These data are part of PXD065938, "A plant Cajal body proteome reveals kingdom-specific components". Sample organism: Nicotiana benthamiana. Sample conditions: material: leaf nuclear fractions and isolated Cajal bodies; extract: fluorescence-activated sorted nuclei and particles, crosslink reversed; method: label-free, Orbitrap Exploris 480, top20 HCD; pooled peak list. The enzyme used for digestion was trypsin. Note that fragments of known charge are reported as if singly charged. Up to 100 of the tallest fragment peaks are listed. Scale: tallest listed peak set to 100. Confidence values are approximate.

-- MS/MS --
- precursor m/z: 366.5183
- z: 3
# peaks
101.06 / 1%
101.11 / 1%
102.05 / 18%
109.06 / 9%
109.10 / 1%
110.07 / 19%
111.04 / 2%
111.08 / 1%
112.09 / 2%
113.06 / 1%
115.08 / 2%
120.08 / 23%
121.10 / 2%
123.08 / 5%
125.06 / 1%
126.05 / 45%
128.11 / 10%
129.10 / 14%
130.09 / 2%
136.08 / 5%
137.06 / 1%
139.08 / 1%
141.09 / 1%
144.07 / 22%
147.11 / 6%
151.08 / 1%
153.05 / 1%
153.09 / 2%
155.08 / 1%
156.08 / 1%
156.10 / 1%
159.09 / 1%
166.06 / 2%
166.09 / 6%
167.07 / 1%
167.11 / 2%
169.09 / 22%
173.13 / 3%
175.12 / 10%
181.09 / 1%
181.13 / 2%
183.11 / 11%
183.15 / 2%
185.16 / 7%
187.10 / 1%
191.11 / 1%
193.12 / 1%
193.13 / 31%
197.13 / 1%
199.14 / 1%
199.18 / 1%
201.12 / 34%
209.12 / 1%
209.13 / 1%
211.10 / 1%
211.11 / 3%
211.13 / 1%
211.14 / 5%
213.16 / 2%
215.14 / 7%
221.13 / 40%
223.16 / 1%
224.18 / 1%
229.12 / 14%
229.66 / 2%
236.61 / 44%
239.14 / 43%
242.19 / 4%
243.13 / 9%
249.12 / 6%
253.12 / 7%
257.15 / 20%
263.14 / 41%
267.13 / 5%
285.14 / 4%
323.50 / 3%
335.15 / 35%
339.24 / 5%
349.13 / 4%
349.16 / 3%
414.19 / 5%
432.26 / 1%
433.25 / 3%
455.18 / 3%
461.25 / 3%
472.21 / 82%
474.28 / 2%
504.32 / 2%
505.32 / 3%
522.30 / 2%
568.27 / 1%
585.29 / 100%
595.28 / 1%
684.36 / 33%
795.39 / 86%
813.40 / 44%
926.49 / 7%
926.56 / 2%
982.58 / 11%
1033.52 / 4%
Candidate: (ac)-ELEVIHC(cam)R
Assignment confidence: probable, 85%
Alternatives: other (unlikely, 15%)
Modified residues: acetylation on the N-terminus and carbamidomethylation on C7
Elemental formula: C46H76N14O15S
Monoisotopic mass: 1096.5335 Da
Precursor mass error: -0.4 ppm
Share of listed intensity explained: 58%
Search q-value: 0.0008
Observed mass: 1096.533 Da
Annotation: 585.29: y4, 795.39: y6-H2O, 472.21: y3, 236.61: y3++, 813.40: y6, 335.15: y2, 201.12: EV-CO internal, 684.36: y5, 144.07: a1, 257.15: a2, 110.07: Imm-H, 102.05: Imm-E, 229.12: EV internal, 175.12: y1, 243.13: LE internal, 926.49: y7, 185.16: VI-CO internal, 215.14: LE-CO internal, 267.13: b2-H2O, 414.19: b3, 285.14: b2, 211.11: EV-H2O internal, 455.18: y3-NH3, 213.16: VI internal, 112.09: Imm-R-NH3, 568.27: y4-NH3